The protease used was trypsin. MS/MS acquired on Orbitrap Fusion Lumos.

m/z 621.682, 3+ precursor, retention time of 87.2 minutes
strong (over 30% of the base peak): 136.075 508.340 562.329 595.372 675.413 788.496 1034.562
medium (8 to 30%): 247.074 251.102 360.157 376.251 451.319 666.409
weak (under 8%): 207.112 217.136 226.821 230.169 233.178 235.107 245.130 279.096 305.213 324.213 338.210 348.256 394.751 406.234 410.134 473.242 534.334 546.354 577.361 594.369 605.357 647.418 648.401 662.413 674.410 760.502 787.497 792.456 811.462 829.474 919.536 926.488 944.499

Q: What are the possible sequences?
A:
* (tmtpro)-AWILMDYASGK(tmtpro) [99%]

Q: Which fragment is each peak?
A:
675.413  b3
595.372  y3
562.329  b2
788.496  b4
508.340  y2
136.075  imm Y
1034.562  b6
666.409  y4
376.251  b1
451.319  y1
360.157  internal-LMD
247.074  internal-MD
251.102  internal-DY-CO
647.418  a3
534.334  a2
648.401  y4-H2O
829.474  y5
944.499  y6
305.213  tag ion
279.096  internal-DY
919.536  b5
207.112  internal-YA-CO
217.136  internal-LM-CO
245.130  internal-LM
410.134  internal-MDY
577.361  y3-H2O
760.502  a4
348.256  a1
235.107  internal-YA
926.488  y6-H2O
811.462  y5-H2O
473.242  internal-ILMD
406.234  y5-H2O++

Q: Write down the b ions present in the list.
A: b1, b2, b3, b4, b5 and b6.